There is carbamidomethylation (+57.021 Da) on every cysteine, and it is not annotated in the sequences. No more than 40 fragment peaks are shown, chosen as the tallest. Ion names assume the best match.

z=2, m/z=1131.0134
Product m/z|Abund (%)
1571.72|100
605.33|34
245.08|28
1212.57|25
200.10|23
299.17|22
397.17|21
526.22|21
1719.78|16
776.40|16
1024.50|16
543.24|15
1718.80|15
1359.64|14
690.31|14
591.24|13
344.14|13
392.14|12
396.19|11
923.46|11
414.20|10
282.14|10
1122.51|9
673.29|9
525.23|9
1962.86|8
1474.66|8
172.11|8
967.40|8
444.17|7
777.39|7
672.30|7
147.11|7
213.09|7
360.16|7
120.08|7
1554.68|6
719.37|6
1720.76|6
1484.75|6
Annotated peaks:
147.11  y1
605.33  y5
719.37  y6
776.40  y7
923.46  y8
1024.50  y9
1212.57  y11
1359.64  y12
1474.66  y13
1571.72  y14
1718.80  y15
1962.86  y17
200.10  b2
299.17  b3
414.20  b4
543.24  b5
690.31  b6
1554.68  y14-NH3
282.14  b3-NH3
396.19  b4-H2O
397.17  b4-NH3
525.23  b5-H2O
526.22  b5-NH3
672.30  b6-H2O
172.11  a2
1122.51  precursor-NH3^2
213.09  int PD
245.08  int DE
344.14  int VDE
360.16  int FPD
392.14  int DEF
120.08  immonium F
Candidate sequences:
#1 QAVDEFPDFGMTFGNPDFVK, 0.99
Molecular formula: C104H145N23O32S
Theoretical neutral mass: 2260.0147 Da
Precursor mass error: -1.1 ppm
Intensity explained: 88%
Observed mass: 2260.012 Da
Residues the ladder does not order: Q1-A2, G10-M11, P16-V19

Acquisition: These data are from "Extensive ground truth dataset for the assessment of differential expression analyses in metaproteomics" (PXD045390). For digestion, trypsin was used. Instrument and fragmentation method: Orbitrap Exploris 480, HCD.